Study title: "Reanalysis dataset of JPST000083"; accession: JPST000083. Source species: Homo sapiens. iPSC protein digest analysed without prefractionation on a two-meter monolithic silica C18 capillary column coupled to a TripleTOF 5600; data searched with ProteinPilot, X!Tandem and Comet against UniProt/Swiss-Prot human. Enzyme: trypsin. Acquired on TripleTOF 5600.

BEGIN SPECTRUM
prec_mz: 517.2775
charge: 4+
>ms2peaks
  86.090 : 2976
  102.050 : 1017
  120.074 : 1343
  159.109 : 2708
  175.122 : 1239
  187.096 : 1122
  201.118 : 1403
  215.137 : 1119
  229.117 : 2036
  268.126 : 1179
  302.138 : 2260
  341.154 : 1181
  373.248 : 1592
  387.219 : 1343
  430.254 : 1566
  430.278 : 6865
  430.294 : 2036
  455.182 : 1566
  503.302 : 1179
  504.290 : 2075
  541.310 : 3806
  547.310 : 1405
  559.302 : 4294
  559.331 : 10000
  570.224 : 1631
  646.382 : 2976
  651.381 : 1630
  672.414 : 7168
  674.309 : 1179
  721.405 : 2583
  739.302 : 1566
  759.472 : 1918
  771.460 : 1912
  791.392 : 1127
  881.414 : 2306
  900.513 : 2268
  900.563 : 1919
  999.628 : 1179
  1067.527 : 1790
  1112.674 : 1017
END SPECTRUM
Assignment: SVDPENNPTLVEVLEGVVR (0.90)
Monoisotopic mass: 2065.0691 Da
Error: +5.7 ppm
Bonds covered: 9 of 18
Taxon: Homo sapiens
Measured neutral mass: 2065.081 Da
Assigned peaks:
559.331 → y5
672.414 → y6
430.278 → y4
541.310 → y5-H2O
900.513 → y8
302.138 → b3
771.460 → y7
1067.527 → b10
739.302 → b7-NH3
175.122 → y1
1112.674 → y10